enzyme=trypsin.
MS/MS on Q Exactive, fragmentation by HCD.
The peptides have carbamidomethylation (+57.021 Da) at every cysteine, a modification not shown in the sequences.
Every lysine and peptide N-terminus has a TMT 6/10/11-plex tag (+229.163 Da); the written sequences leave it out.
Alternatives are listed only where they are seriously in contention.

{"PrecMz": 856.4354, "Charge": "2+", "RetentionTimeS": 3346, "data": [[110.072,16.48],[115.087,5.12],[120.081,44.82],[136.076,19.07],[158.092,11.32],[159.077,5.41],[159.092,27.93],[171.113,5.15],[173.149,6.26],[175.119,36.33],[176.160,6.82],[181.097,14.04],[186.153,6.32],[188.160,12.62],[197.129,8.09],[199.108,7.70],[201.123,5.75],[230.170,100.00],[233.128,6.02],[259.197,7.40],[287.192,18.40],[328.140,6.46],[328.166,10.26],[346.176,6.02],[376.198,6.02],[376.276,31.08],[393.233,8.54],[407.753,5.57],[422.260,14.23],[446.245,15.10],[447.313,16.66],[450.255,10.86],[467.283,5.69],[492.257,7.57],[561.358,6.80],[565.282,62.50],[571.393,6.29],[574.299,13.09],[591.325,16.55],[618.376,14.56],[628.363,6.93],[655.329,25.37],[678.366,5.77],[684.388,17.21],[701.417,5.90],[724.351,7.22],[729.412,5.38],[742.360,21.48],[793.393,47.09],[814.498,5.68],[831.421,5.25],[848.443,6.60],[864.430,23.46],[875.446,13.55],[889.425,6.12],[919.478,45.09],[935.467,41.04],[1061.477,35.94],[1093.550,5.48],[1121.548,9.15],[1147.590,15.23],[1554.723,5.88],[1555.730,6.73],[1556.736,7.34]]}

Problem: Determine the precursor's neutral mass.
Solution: 1710.856 Da = 2 × (m/z − 1.00728).

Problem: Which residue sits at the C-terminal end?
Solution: Arginine [R].

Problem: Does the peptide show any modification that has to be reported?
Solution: No modifications to list.

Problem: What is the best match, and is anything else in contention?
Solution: GYDLDAAWPTFAR, secure

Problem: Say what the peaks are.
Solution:
* 120.081 = imm. F
* 136.076 = imm. Y
* 158.092 = y1-NH3
* 159.092 = imm. W
* 171.113 = internal PT-CO
* 175.119 = y1
* 181.097 = internal PT-H2O
* 199.108 = internal PT
* 230.170 = whole tag
* 259.197 = a1
* 287.192 = b1
* 328.166 = internal PTF-H2O
* 346.176 = internal PTF
* 376.198 = y3-NH3
* 422.260 = a2
* 450.255 = b2
* 565.282 = b3
* 574.299 = y10(2+)
* 591.325 = y5
* 678.366 = b4
* 793.393 = b5
* 831.421 = y7-NH3
* 848.443 = y7
* 864.430 = b6
* 919.478 = y8
* 935.467 = b7
* 1093.550 = a8
* 1121.548 = b8
* 1147.590 = y10

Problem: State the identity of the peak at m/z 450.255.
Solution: The peak at m/z 450.255 comes from b2, that is, the first 2 residues (GY), charge 1+.

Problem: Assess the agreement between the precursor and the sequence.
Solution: The theoretical m/z is 856.4357, which gives an error of -0.4 ppm.

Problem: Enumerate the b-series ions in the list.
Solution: b1, b2, b3, b4, b5, b6, b7 and b8.

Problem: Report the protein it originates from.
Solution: FYVE and coiled-coil domain-containing protein 1 (Fyco1, Q8VDC1), residues 168 to 180.